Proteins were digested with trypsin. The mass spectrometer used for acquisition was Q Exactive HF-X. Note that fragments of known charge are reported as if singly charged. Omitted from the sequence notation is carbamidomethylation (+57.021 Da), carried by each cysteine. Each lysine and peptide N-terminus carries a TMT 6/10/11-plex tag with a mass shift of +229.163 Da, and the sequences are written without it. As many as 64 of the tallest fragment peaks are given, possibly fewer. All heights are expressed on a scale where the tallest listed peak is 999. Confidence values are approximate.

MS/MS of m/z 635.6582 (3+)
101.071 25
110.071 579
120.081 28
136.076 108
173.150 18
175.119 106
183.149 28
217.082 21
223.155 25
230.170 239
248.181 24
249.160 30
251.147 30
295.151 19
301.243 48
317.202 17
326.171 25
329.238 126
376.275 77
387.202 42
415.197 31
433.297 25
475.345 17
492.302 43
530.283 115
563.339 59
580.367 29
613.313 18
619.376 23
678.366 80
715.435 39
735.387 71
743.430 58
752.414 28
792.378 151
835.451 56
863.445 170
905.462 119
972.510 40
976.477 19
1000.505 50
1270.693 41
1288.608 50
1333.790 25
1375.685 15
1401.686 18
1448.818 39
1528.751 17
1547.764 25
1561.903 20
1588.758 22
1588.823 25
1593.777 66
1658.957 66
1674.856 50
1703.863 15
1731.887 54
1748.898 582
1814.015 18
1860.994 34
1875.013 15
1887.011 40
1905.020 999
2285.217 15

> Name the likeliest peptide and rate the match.
VYAN(deam)GQHLFDFAHR - very high

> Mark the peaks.
* 175.12 = y1
* 530.28 = y4
* 792.38 = y6
* 905.46 = y7
* 329.24 = b1
* 492.30 = b2
* 563.34 = b3
* 678.37 = b4
* 735.39 = b5
* 863.45 = b6
* 1000.51 = b7
* 1375.69 = b10
* 1593.78 = b12
* 295.15 = y2-NH3
* 301.24 = a1
* 835.45 = a6
* 972.51 = a7
* 101.07 = imm(Q)
* 110.07 = imm(H)
* 120.08 = imm(F)
* 136.08 = imm(Y)
* 230.17 = intact tag

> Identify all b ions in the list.
b1, b2, b3, b4, b5, b6, b7, b10 and b12.